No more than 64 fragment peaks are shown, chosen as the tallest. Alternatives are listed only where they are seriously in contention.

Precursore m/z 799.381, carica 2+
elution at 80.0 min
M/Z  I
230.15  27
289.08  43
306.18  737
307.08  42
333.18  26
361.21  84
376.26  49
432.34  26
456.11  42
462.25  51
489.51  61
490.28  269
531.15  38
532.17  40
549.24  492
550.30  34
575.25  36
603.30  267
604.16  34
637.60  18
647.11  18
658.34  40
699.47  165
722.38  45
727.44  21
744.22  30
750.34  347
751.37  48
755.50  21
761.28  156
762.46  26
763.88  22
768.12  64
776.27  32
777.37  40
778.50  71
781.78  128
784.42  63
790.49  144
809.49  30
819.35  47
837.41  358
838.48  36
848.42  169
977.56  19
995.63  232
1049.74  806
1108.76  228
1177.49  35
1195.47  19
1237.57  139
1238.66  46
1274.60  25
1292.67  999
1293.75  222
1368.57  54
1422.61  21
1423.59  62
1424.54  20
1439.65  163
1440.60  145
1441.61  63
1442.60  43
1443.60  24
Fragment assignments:
306.18	y2 +MR
549.24	y4 +QD
761.28	y6 +PD
848.42	y7 +S
995.63	y8 +F
1237.57	y10 +EL
361.21	b1 +[TMT6plex]-M
490.28	b2 +E
603.30	b3 +L
750.34	b4 +F
837.41	b5 +S
1177.49	b8 +PDQ
1292.67	b9 +D
1423.59	b10 +M
289.08	y2-NH3
531.15	y4-H2O
532.17	y4-NH3
744.22	y6-NH3
977.56	y8-H2O
819.35	b5-H2O
1274.60	b9-H2O
462.25	a2
722.38	a4
809.49	a5
790.49	parent-H2O++
550.30	y4 isotope
604.16	b3 isotope
751.37	b4 isotope
762.46	y6 isotope
838.48	b5 isotope
1238.66	y10 isotope
1293.75	b9 isotope
1424.54	b10 isotope
Rank 1: [TMT6plex]-MELFSPDQDMR
How sure: 99%
Modifications: a TMT 6/10/11-plex tag on the N-terminus; Molecular formula: C65[13C]4H109N16[15N]O22S2; Theoretical neutral mass: 1596.7479 Da; Matched intensity: 67%; Cleavages seen: 9 of 10; Termini: one end was not made by the enzyme; Stretches of unproven order: P6-D7

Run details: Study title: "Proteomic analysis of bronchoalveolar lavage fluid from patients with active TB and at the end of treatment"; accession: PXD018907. Species: Homo sapiens. Recorded for this sample: material: bronchoalveolar lavage fluid supernatant; mixed groups: active TB pretreatment and end of treatment in one TMT set; extract: albumin and IgG depleted, C18 StageTip fractionated peptides; fraction: fraction 2. Digestion: trypsin. Fragmentation by CID; spectra measured on Orbitrap Fusion Lumos. Low-resolution MS/MS; allow 0.5 m/z on fragment masses.